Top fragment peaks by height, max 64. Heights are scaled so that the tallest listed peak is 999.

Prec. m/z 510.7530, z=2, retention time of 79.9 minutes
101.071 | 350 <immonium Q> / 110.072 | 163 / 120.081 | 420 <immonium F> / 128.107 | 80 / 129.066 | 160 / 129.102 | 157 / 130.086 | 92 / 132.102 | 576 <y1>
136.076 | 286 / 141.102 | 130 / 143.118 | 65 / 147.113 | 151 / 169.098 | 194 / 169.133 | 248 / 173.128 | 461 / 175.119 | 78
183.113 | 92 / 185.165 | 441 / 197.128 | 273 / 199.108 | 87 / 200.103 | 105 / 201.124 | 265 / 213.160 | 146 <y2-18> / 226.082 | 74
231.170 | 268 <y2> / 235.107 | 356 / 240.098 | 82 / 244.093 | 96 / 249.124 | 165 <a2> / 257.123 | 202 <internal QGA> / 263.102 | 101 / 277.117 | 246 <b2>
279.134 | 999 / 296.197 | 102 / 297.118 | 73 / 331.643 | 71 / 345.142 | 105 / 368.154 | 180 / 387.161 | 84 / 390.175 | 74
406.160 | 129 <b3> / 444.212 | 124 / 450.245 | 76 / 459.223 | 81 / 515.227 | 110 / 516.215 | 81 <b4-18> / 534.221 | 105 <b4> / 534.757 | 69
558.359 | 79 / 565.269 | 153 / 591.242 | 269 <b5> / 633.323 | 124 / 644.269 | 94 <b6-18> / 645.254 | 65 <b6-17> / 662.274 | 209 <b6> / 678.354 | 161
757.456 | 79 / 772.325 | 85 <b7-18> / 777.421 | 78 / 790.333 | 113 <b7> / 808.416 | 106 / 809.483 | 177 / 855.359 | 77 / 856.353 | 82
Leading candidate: FEEQGAQVL, confident, 99%
Chemical formula: C45H69N11O16; Precursor error: -0.9 ppm; Intensity explained: 32%; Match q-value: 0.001; Measured neutral mass: 1019.491 Da; Termini: one end was not made by the enzyme

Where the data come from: The proteins were cleaved with trypsin. The data were collected using HCD fragmentation.